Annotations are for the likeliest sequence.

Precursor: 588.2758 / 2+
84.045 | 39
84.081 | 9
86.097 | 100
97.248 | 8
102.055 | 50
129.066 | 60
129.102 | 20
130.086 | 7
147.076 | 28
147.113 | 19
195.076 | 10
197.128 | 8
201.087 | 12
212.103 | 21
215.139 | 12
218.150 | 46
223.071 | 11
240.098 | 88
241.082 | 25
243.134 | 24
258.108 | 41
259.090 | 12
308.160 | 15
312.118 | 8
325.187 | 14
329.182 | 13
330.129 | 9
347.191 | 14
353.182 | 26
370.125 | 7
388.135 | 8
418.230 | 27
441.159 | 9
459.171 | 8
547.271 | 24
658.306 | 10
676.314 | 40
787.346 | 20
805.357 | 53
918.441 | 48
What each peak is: 147.113 = y(1)+; 218.150 = y(2)+; 347.191 = y(3)+; 418.230 = y(4)+; 547.271 = y(5)+; 676.314 = y(6)+; 805.357 = y(7)+; 918.441 = y(8)+; 258.108 = b(2)+; 129.102 = y(1)-H2O+; 130.086 = y(1)-NH3+; 329.182 = y(3)-H2O+; 658.306 = y(6)-H2O+; 787.346 = y(7)-H2O+; 240.098 = b(2)-H2O+; 241.082 = b(2)-NH3+; 353.182 = b(3)-H2O+; 102.055 = a(1)+; 201.087 = internal-EA; 215.139 = internal-LE-CO; 243.134 = internal-LE; 259.090 = internal-EE; 312.118 = internal-EEA-H2O; 330.129 = internal-EEA; 370.125 = internal-EEE-H2O; 388.135 = internal-EEE; 459.171 = internal-EEEA; 84.045 = immonium E-H2O; 84.081 = immonium K-NH3; 86.097 = immonium L/I
Top candidate: EQLEEEAEAK, probability 99%
PTMs: none; Cleavages seen: 8 of 9; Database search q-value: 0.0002; Source protein: Myosin heavy chain isoform L (Mhc, A0A1B1NJ80); Precursor neutral mass: 1174.537 Da; Stretches of unproven order: E1-Q2

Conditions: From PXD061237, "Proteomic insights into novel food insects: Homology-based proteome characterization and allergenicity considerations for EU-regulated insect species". Proteolysis: trypsin. Instrument: Q Exactive HF.